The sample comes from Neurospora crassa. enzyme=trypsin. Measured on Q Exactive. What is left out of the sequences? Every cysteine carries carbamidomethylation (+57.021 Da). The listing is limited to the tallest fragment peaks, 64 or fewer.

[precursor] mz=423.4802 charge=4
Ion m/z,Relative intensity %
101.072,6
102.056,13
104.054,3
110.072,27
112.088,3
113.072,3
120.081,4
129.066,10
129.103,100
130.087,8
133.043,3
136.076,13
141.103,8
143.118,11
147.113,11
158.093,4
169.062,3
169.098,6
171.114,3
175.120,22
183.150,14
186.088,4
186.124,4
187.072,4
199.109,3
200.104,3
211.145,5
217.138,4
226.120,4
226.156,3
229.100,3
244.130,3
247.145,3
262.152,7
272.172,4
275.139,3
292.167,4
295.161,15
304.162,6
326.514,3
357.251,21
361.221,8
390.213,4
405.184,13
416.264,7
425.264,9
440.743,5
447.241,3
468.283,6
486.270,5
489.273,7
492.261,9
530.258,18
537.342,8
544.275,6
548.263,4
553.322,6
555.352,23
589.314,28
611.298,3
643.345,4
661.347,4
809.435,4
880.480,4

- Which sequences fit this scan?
  KDATGAVAPAGAQHGIAR
Match confidence: 99%

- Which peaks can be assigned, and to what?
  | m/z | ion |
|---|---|
| 101.072 | Q immonium |
| 110.072 | H immonium |
| 112.088 | R-NH3 immonium |
| 158.093 | y_1-NH3 |
| 175.120 | y_1 |
| 226.120 | b_2-H2O |
| 244.130 | b_2 |
| 326.514 | y_10³⁺ |
| 416.264 | y_4 |
| 440.743 | y_9²⁺ |
| 489.273 | y_10²⁺ |
| 544.275 | b_6 |
| 553.322 | y_5 |
| 643.345 | b_7 |
| 809.435 | y_8 |
| 880.480 | y_9 |

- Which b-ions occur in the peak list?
  b2, b6 and b7.